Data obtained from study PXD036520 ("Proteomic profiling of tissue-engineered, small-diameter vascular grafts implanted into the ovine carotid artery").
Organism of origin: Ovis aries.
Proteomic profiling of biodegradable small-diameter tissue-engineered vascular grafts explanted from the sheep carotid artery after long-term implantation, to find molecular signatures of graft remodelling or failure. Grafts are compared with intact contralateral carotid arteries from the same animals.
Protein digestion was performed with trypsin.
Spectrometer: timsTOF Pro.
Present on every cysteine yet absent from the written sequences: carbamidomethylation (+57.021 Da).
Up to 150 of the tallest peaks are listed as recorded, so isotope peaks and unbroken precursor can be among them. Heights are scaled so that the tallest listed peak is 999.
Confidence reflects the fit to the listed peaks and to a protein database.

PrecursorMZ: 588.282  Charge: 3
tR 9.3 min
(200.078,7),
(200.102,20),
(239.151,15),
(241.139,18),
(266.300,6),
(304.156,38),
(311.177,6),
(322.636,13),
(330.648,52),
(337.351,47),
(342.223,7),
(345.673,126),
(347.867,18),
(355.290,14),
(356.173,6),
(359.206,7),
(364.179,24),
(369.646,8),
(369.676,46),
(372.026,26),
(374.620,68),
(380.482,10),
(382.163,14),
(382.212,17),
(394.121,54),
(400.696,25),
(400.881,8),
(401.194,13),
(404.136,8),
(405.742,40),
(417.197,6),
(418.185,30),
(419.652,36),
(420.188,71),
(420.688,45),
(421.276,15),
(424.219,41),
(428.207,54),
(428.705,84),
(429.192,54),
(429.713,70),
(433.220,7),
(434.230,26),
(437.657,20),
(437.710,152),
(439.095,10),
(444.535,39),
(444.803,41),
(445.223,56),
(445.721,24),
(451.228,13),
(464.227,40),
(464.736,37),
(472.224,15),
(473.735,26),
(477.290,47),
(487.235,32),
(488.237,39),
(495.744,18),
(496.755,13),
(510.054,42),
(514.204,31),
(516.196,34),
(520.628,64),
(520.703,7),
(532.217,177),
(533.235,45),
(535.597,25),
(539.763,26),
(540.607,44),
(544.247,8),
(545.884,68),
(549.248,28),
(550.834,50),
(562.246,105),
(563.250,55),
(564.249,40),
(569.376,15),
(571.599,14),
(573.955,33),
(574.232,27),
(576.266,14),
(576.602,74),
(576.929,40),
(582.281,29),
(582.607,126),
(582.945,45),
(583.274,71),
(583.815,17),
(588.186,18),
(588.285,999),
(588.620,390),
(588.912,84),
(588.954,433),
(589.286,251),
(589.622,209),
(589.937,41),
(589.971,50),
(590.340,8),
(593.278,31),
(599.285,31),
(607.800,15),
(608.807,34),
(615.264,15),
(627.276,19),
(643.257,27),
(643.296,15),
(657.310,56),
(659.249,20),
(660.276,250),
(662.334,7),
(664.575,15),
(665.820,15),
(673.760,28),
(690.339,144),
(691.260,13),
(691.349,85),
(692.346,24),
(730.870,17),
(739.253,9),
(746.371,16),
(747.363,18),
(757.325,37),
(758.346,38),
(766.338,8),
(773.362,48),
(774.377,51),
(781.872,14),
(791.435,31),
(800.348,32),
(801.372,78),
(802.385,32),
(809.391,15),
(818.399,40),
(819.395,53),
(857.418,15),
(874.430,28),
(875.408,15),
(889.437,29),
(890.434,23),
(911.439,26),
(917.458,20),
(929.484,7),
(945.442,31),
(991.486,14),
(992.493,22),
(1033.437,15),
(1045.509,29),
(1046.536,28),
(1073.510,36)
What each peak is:
- int AQ, 200.102
- y2, 304.156
- y5^2, 345.673
- y6-H2O^2, 400.696
- y6-H2O^2 M+1, 401.194
- b3, 417.197
- b7-H2O^2, 428.705
- b7-NH3^2, 429.192
- b7^2, 437.710
- y7^2, 445.223
- y7^2 M+1, 445.721
- b8-H2O^2, 464.227
- y8-NH3^2, 487.235
- y8^2, 495.744
- b4-H2O, 514.204
- b4, 532.217
- y4, 562.246
- y4 M+1, 563.250
- y4 M+2, 564.249
- prec-H2O^3, 582.281
- prec-NH3^3, 582.607
- prec-NH3^3 M+1, 582.945
- prec^3, 588.285
- prec^3 M+1, 588.620
- prec^3 M+2, 588.954
- prec^3 M+3, 589.286
- y10-NH3^2, 607.800
- b5-NH3, 643.257
- b11-NH3^2, 657.310
- b5, 660.276
- b11^2, 665.820
- y5, 690.339
- b6, 773.362
- y6-NH3, 801.372
- y6, 818.399
- y7, 889.437
- y7 M+1, 890.434
- b8, 945.442
- a9, 1045.509
- b9, 1073.510
Proposed peptide: ERMDQITAQKEEER
Match confidence: 99%
Next best: none
Mods: none; Formula: C70H119N23O28S; Theoretical neutral mass: 1761.8316 Da; Explained intensity: 56%; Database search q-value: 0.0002